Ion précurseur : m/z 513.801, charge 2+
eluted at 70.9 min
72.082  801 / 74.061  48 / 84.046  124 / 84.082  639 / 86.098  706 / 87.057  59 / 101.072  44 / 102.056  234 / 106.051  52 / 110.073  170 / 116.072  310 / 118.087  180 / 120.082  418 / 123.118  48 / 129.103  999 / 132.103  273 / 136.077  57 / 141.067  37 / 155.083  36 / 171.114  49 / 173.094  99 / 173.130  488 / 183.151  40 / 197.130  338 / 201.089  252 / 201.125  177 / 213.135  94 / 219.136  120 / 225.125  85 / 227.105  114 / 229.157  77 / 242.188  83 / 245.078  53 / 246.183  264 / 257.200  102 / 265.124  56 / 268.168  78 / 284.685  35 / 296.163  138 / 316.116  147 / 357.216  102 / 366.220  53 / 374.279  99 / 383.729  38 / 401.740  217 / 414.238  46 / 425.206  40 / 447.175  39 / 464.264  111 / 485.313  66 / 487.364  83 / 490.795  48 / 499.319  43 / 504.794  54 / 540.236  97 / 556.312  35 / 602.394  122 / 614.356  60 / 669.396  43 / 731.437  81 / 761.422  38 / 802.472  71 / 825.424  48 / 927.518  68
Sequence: [Gln->pyro-Glu]-QLAEDLKKV
Estimated confidence: secure
Modifications: cyclisation to pyroglutamate on the N-terminus
Chemical formula: C46H79N11O15
Calculated mass: 1025.5757 Da
Explained intensity: 50%
Bond coverage: 7 of 8
Order not shown by the fragments: Q1-L2
Interpreted peaks: {"immonium V": 72.082, "a(1)+": 84.046, "immonium K-NH3": 84.082, "immonium L/I": 86.098, "immonium Q": 101.072, "immonium E": 102.056, "y(1)+": 118.087, "a(2)+": 197.130, "b(2)+": 225.125, "y(2)-NH3+": 229.157, "y(2)+": 246.183, "a(3)+": 268.168, "b(3)+": 296.163, "internal AED": 316.116, "y(6)-H2O++": 357.216, "y(6)++": 366.220, "y(3)+": 374.279, "y(7)++": 401.740, "b(4)+": 425.206, "internal DLKK": 485.313, "y(4)+": 487.364, "parent-H2O++": 504.794, "b(5)+": 540.236, "y(5)+": 602.394, "y(6)+": 731.437, "y(7)+": 802.472}

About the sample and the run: Sampled organism(s): Homo sapiens. Sample details: strain: HAP1; material: cultured cells; extract: HLA class I immunopeptides (W6/32 immunoprecipitation). Prep note: protease digestion skipped. Acquisition: HCD on Q Exactive HF.